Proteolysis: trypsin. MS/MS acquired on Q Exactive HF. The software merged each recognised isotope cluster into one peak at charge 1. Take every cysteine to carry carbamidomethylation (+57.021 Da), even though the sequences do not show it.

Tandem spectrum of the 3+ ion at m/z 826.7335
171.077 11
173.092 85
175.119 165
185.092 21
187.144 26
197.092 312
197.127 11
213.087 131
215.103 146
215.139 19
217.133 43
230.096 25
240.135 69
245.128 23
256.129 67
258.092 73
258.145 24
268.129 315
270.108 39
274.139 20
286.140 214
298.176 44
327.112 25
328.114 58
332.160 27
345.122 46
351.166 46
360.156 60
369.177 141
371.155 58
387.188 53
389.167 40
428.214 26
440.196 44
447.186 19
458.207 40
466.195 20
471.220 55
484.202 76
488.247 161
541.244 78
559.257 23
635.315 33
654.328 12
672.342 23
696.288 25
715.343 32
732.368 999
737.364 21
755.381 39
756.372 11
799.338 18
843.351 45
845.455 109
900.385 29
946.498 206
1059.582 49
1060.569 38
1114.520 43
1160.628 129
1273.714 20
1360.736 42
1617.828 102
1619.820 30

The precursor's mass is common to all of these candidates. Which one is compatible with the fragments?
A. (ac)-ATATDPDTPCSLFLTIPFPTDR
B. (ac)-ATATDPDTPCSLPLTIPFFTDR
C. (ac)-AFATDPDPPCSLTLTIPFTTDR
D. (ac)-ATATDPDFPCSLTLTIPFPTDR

The answer is D.

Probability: 0.99
Fragment annotation:
mz,ion
173.092,int TA
175.119,y1
185.092,int DP-CO
187.144,int LT-CO
197.092,b2-H2O
197.127,int LT-H2O
213.087,int DP
215.103,b2
215.139,int LT
217.133,int FP-CO
230.096,int PC-CO
245.128,int FP
256.129,int TAT-H2O
258.092,int PC
258.145,a3
268.129,b3-H2O
274.139,int TAT
286.140,b3
327.112,int PCS-H2O
328.114,int DPD
345.122,int PCS
360.156,int PDF
369.177,b4-H2O
387.188,b4
389.167,int TATD
458.207,int PCSL
471.220,y4-NH3
484.202,b5-H2O
488.247,y4
559.257,int PCSLT
635.315,y5
672.342,int PCSLTL
696.288,b7-H2O
715.343,y6-NH3
732.368,y6
843.351,b8-H2O
845.455,y7
946.498,y8
1059.582,y9
1160.628,y10
1273.714,y11
1360.736,y12
1617.828,y14